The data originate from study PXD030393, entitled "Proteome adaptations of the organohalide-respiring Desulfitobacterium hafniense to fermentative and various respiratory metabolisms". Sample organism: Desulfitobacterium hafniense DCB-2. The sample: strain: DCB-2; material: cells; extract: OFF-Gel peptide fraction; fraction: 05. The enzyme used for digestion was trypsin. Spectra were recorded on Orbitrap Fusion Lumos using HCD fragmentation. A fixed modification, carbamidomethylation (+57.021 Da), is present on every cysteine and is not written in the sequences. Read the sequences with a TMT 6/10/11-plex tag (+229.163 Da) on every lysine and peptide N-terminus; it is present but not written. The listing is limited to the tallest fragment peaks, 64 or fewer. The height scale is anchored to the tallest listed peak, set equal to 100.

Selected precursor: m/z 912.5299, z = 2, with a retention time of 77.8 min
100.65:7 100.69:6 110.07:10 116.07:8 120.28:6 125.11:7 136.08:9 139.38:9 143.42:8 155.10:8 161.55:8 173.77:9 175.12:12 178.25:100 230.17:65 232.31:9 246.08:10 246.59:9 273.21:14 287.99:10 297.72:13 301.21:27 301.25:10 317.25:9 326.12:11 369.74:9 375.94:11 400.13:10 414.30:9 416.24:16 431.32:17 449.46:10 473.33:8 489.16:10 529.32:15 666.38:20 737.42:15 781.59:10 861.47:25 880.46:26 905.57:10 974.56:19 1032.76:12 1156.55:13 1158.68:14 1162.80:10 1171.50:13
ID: GEIHALLGENGAGK (0.90)
Mods: only the fixed ones
Molecular formula: C74[13C]8H136N20[15N]2O24
Theoretical neutral mass: 1823.0307 Da
Precursor mass error: +8.0 ppm
Bonds covered: 6 of 13
Order not shown by the fragments: G1-E2, G8-K14
Annotation:
  110.07 imm(H)
  230.17 intact tag
  416.24 b2
  529.32 b3
  666.38 b4
  737.42 b5
  861.47 y7
  974.56 y8
  1158.68 y10